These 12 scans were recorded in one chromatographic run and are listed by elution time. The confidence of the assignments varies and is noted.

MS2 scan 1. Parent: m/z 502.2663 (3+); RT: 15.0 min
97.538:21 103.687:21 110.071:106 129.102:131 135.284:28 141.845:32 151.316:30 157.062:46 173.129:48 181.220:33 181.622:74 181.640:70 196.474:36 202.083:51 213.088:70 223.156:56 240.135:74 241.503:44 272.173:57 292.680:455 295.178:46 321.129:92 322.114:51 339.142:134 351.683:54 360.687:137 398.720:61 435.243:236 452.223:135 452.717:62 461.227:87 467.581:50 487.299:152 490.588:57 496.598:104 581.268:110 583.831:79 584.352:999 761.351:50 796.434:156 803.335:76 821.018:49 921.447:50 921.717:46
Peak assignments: 584.35 is y5, 292.68 is y5++, 435.24 is y11+++, 796.43 is y7, 487.30 is y4, 452.22 is b4, 339.14 is b3, 581.27 is b5, 110.07 is immonium H, 496.60 is prec-NH3+++, 321.13 is b3-H2O, 461.23 is b8++, 583.83 is y10++, 213.09 is int(PD), 452.72 is b8-NH3++, 398.72 is y7++, 272.17 is y2, 202.08 is b2, 322.11 is b3-NH3, 921.45 is b8
Hits:
#1 SNHLEKPDPSKPR | 0.99
Mods: none
Monoisotopic mass: 1503.7794 Da
Precursor neutral mass: 1503.777 Da

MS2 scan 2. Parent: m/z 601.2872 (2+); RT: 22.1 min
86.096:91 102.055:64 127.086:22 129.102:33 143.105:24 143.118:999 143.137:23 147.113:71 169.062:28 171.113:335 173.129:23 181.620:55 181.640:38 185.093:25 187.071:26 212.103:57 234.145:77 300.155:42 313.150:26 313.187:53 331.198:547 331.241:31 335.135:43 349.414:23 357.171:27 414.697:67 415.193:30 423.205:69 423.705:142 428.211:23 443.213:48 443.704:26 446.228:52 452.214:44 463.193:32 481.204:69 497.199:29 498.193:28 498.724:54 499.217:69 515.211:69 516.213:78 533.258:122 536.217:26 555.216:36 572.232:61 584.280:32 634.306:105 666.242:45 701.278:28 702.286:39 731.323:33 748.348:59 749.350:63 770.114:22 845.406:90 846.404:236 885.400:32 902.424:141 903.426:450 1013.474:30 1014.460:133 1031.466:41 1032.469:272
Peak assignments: 143.12 is a2, 331.20 is y3, 171.11 is b2, 902.42 is y9, 533.26 is y5, 634.31 is y6, 86.10 is immonium L/I, 845.41 is y8, 234.15 is y2, 147.11 is y1, 423.21 is y8++, 515.21 is int(PNTSD), 102.06 is immonium E, 748.35 is y7, 212.10 is int(PN), 313.19 is y3-H2O, 446.23 is y4, 300.16 is b3, 1031.47 is y10, 731.32 is y7-NH3, 129.10 is y1-H2O, 885.40 is y9-NH3, 169.06 is int(EG-H2O), 187.07 is int(EG), 313.15 is int(PNT), 185.09 is int(PS), 428.21 is y4-H2O
Hits:
#1 GIEGPNTSDPSK | 0.99
Mods: none
Monoisotopic mass: 1200.5622 Da
Precursor neutral mass: 1200.560 Da

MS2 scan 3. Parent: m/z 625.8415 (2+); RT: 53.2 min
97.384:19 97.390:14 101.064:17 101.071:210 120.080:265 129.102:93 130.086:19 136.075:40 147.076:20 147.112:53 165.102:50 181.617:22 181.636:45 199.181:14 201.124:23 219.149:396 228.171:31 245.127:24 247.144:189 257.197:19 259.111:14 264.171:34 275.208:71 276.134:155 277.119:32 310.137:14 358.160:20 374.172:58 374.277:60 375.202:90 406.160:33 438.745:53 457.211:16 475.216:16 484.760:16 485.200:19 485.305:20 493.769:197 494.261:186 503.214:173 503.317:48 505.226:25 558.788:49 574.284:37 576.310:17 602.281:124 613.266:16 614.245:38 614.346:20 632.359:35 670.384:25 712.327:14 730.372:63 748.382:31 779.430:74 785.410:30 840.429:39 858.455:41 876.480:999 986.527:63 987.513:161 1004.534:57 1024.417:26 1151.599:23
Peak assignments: 876.48 is y7, 219.15 is a2, 120.08 is immonium F, 101.07 is immonium Q, 493.77 is y8-H2O++, 247.14 is b2, 494.26 is y8-NH3++, 503.21 is int(PFEE), 987.51 is y8-NH3, 276.13 is int(FQ), 602.28 is int(PFEEV), 129.10 is y1-H2O, 375.20 is b3, 779.43 is y6, 275.21 is y2, 986.53 is y8-H2O, 730.37 is int(PFEEVK), 374.28 is y3, 374.17 is int(PFE), 1004.53 is y8, 438.75 is y7++, 147.11 is y1, 503.32 is y4, 632.36 is y5, 406.16 is int(FEE), 277.12 is int(FE), 228.17 is int(VK), 505.23 is int(FEEV), 245.13 is int(PF), 1151.60 is y9, 485.31 is y4-H2O, 358.16 is int(EEV), 614.35 is y5-H2O, 130.09 is y1-NH3, 257.20 is y2-H2O, 576.31 is y9++
Hits:
#1 VFQPFEEVKK | 0.99
Mods: none
Monoisotopic mass: 1249.6707 Da
Precursor neutral mass: 1249.668 Da

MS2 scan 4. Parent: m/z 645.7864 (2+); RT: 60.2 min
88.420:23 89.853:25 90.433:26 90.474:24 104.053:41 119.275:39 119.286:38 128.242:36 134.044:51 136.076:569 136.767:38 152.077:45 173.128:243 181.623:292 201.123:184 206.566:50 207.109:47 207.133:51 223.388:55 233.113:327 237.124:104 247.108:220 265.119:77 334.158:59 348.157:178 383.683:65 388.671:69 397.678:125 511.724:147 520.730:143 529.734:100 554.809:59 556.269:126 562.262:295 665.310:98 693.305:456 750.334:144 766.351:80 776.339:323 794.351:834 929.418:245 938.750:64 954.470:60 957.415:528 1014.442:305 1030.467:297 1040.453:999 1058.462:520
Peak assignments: 1040.45 is b8-H2O, 794.35 is b6, 136.08 is immonium Y, 957.42 is b7, 1058.46 is b8, 693.31 is b5, 233.11 is y2, 776.34 is b6-H2O, 1030.47 is a8, 562.26 is b4, 929.42 is a7, 173.13 is int(TV-CO), 247.11 is int(TY-H2O), 201.12 is int(TV), 520.73 is b8-H2O++, 397.68 is b6++, 237.12 is int(TY-CO), 529.73 is b8++, 665.31 is a5, 766.35 is a6, 265.12 is int(TY), 388.67 is b6-H2O++, 334.16 is y3, 134.04 is y1, 104.05 is immonium M
Hits:
#1 RFEEMTYTVD | 0.99
Mods: none
Monoisotopic mass: 1289.5598 Da
Precursor neutral mass: 1289.558 Da

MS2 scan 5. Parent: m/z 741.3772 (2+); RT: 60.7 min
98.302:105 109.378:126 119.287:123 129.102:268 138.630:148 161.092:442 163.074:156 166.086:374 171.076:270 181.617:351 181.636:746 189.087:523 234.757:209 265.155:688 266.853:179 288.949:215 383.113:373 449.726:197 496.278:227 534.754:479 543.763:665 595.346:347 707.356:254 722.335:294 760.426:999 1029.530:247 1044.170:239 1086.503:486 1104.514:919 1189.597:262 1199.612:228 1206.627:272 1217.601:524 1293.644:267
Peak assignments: 760.43 is y7, 1104.51 is b12, 265.16 is y2, 543.76 is b12-H2O++, 1217.60 is b13, 189.09 is b2, 1086.50 is b12-H2O, 161.09 is a2, 166.09 is y1, 595.35 is int(PPSTIV), 722.34 is b8, 1206.63 is y12, 171.08 is b2-H2O, 496.28 is int(PPSTI)
Hits:
#1 TSSGSSSKPPSTIVF | 0.90
Mods: none
Monoisotopic mass: 1480.7409 Da
Precursor neutral mass: 1480.740 Da

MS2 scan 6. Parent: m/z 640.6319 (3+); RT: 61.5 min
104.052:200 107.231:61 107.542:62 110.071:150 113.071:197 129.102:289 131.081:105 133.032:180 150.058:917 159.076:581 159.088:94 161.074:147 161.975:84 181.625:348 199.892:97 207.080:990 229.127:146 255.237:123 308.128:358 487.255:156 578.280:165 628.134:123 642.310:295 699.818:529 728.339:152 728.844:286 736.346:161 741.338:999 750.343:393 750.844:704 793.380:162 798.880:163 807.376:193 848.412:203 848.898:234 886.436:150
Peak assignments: 741.34 is b14-H2O++, 207.08 is y2, 150.06 is y1, 750.84 is b14++ isotope, 159.08 is int(TG), 699.82 is b13++, 750.34 is b14++, 308.13 is y3, 642.31 is b12++, 848.90 is b16-NH3++, 848.41 is b16-H2O++, 104.05 is immonium M, 578.28 is b11++, 487.26 is b5, 110.07 is immonium H, 131.08 is int(TG-CO)
Hits:
#1 KGEATMTLEGHQDTITGM | 0.90
Mods: none
Monoisotopic mass: 1918.8765 Da
Precursor neutral mass: 1918.874 Da

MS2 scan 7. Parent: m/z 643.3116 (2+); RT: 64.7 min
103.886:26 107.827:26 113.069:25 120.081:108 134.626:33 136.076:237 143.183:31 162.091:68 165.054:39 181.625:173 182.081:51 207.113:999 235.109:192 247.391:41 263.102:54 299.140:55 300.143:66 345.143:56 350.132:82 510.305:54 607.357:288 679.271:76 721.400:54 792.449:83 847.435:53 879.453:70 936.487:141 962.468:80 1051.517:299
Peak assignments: 207.11 is a2, 1051.52 is y11, 607.36 is y6, 235.11 is b2, 936.49 is y10, 120.08 is immonium F, 792.45 is y8, 350.13 is b3, 679.27 is b7, 879.45 is y9, 721.40 is y7, 510.31 is y5, 263.10 is int(FD)
Hits:
#1 SFDGSANPHLGLA | 0.99
Mods: none
Monoisotopic mass: 1284.6099 Da
Precursor neutral mass: 1284.609 Da

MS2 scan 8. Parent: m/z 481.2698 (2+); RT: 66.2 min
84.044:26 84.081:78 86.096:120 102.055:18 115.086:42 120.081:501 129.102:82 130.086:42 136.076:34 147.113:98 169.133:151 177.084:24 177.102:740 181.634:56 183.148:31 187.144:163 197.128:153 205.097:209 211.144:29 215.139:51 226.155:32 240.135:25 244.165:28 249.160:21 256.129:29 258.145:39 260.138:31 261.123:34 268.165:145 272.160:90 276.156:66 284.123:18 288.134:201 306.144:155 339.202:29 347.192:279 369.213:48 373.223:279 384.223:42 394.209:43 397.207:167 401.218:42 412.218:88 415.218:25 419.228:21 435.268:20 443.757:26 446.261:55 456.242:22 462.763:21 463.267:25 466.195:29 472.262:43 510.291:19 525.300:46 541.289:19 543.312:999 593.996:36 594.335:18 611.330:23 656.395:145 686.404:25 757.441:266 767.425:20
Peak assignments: 543.31 is y5, 177.10 is a2, 120.08 is immonium F, 347.19 is y3, 757.44 is y7, 205.10 is b2, 288.13 is b3-H2O, 397.21 is int(PVAE), 187.14 is int(TL-CO), 306.14 is b3, 197.13 is int(PV), 169.13 is int(PV-CO), 268.17 is int(PVA), 656.40 is y6, 86.10 is immonium L/I, 147.11 is y1, 272.16 is y5++, 129.10 is y1-H2O, 84.08 is immonium K-NH3, 276.16 is y2, 446.26 is y4, 215.14 is int(TL), 525.30 is y5-H2O, 472.26 is prec-H2O++, 401.22 is b4-H2O, 130.09 is y1-NH3, 258.15 is y2-H2O, 183.15 is int(LP-CO), 211.14 is int(LP), 443.76 is y8-H2O++, 84.04 is immonium E-H2O, 419.23 is b4, 102.06 is immonium E
Hits:
#1 GFTLPVAEK | 0.99
Mods: none
Monoisotopic mass: 960.5280 Da
Precursor neutral mass: 960.525 Da

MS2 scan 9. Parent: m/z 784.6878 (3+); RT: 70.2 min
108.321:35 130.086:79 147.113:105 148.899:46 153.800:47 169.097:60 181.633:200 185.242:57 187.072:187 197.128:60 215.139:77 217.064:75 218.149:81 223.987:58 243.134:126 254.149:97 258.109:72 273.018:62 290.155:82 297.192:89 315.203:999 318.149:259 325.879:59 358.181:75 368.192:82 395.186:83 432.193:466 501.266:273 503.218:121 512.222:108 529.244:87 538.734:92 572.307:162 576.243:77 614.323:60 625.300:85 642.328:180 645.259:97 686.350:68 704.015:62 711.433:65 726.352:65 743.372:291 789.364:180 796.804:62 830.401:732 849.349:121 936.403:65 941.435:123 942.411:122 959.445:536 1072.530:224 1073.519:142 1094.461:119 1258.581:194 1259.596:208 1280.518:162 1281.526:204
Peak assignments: 315.20 is y3, 830.40 is y9, 959.45 is y10, 432.19 is b4, 743.37 is y8, 501.27 is y5, 318.15 is b3, 1072.53 is y11, 1281.53 is b12 isotope, 1258.58 is y13, 187.07 is int(GE), 642.33 is b6, 1280.52 is b12, 572.31 is y6, 243.13 is int(EL), 941.44 is y10-H2O, 942.41 is y10-NH3, 1094.46 is b10, 512.22 is b5-NH3, 147.11 is y1, 254.15 is b3-CH4SO, 297.19 is y3-H2O, 529.24 is b5, 625.30 is b6-NH3, 290.16 is a3, 368.19 is b4-CH4SO, 218.15 is y2, 130.09 is y1-NH3, 215.14 is int(EL-CO), 258.11 is int(AGE), 686.35 is y7, 726.35 is y8-NH3, 936.40 is b8, 169.10 is int(PA)
Hits:
#1 M(ox)GINPIMM(diox)SAGELESGNAGEPAK | 0.65
#2 M(ox)GINPIM(diox)MSAGELESGNAGEPAK | 0.25
Precursor neutral mass: 2351.042 Da

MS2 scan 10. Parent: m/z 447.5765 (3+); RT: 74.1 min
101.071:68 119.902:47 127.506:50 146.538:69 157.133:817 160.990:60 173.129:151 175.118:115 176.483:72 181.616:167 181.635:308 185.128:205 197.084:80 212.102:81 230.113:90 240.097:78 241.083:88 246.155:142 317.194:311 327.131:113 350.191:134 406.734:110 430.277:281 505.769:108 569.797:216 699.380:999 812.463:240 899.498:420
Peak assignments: 699.38 is y7, 157.13 is a2, 899.50 is y9, 317.19 is y3, 430.28 is y4, 812.46 is y8, 569.80 is y11-H2O++, 185.13 is b2, 246.16 is y2, 350.19 is y7++, 175.12 is y1, 406.73 is y8++, 505.77 is y10-H2O++, 101.07 is immonium Q
Hits:
#1 ALQESLAS(-h2o)ELAAR | 0.45
#2 ALQESLASE(-h2o)LAAR | 0.45
Precursor neutral mass: 1339.708 Da

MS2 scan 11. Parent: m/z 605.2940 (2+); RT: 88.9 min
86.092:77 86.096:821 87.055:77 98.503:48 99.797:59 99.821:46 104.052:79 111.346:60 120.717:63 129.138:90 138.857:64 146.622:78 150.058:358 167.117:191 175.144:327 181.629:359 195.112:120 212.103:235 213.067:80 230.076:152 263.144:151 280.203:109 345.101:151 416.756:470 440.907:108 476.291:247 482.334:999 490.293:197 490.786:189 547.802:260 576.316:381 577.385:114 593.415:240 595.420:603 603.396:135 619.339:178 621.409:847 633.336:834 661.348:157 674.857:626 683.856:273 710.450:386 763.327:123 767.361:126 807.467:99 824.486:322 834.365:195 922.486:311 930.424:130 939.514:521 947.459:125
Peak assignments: 86.10 is immonium L/I, 576.32 is y5, 150.06 is y1, 834.37 is b8, 263.14 is y2, 930.42 is b9-NH3, 947.46 is b9, 763.33 is b7, 104.05 is immonium M, 87.06 is immonium N
Hits:
#1 YPNTGTEALLM | 0.80
Precursor neutral mass: 1208.573 Da

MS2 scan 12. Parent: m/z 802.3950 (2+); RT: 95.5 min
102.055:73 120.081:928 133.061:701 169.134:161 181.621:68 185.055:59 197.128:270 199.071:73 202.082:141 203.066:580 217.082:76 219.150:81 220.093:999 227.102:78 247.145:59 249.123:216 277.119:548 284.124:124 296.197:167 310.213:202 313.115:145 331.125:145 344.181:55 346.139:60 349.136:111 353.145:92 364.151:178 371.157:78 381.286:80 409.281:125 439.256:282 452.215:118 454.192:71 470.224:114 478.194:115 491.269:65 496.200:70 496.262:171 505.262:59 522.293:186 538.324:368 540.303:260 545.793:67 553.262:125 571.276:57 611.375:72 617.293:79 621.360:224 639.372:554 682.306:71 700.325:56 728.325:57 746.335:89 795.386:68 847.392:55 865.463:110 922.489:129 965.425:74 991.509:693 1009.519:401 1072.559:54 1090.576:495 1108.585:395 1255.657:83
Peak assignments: 220.09 is y2, 120.08 is immonium F, 133.06 is y1, 991.51 is b10-H2O, 203.07 is y2-NH3, 639.37 is b6, 277.12 is int(FE), 1090.58 is b11-H2O, 1009.52 is b10, 1108.59 is b11, 538.32 is b5, 439.26 is int(PVLE), 197.13 is b2, 540.30 is int(PVLET), 621.36 is b6-H2O, 249.12 is int(FE-CO), 310.21 is int(PVL), 364.15 is int(FES), 296.20 is b3, 169.13 is a2, 331.13 is y3-H2O, 202.08 is y2-H2O, 922.49 is b9, 409.28 is b4, 284.12 is int(PEG), 478.19 is y4-H2O, 470.22 is int(PEGSV), 349.14 is y3, 865.46 is b8, 1255.66 is b12, 219.15 is int(VF-CO), 381.29 is a4, 617.29 is int(PEGSVF), 227.10 is int(PE), 371.16 is int(PEGS), 217.08 is int(ES), 965.43 is y9, 199.07 is int(ES-H2O), 102.06 is immonium E, 611.38 is a6, 682.31 is y6, 496.20 is y4, 346.14 is int(FES-H2O), 247.15 is int(VF), 344.18 is int(LET)
Hits:
#1 VPVLETPEGSVFESN | 0.98
Mods: none
Monoisotopic mass: 1602.7777 Da
Precursor neutral mass: 1602.775 Da

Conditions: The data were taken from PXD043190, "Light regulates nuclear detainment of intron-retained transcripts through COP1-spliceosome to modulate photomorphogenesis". The biological material was derived from Arabidopsis thaliana. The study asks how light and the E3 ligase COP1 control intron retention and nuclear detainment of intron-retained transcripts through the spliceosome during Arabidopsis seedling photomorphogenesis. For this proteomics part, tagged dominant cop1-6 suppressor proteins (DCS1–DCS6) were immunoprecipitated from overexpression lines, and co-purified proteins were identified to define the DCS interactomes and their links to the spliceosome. Immunoprecipitation of tagged DCS proteins, on-bead Lys-C/trypsin digestion, StageTip cleanup; Easy-nLC 1200 with a 35 cm C18 column, 75 min gradient; Orbitrap Eclipse DDA with HCD fragmentation and ion-trap MS2. Recorded for this sample: genotype: DCS1 overexpression (YFP tag); treatment: immunoprecipitation bait DCS1 (YFP tag). Peptides were generated by digestion with trypsin. The peptide ions were fragmented by HCD.